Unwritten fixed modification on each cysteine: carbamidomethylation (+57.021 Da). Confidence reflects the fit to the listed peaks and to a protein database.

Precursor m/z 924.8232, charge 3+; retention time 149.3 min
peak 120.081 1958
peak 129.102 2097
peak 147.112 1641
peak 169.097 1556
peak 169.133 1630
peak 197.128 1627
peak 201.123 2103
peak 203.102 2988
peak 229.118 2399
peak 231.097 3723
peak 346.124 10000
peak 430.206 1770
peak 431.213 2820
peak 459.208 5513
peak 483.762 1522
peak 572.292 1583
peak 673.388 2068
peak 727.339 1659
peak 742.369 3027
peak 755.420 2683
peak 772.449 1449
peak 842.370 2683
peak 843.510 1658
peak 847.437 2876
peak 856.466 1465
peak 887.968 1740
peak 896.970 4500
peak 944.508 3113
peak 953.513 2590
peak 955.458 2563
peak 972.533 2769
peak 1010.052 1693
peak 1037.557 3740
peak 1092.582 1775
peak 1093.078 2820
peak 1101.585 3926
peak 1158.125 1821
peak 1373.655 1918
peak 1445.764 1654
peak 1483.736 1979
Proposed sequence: TEDLIQSVLTEVEAQTIEELKQQK, probability 60%
Precursor neutral mass: 2771.448 Da
Fragment assignments: 346.12 (b3), 459.21 (b4), 231.10 (b2), 203.10 (a2), 431.21 (a4), 1093.08 (y19-NH3²⁺+i), 129.10 (y1-H2O), 1092.58 (y19-NH3²⁺), 147.11 (y1), 572.29 (b5)

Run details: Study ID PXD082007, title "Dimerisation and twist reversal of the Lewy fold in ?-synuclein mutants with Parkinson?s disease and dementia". Organism of origin: Homo sapiens. Experimental condition: material: brain; extract: sarkosyl-insoluble fraction; method: label-free LC-MS/MS, Q Exactive Plus. Digestion: trypsin. For these spectra the fragmentation method was HCD.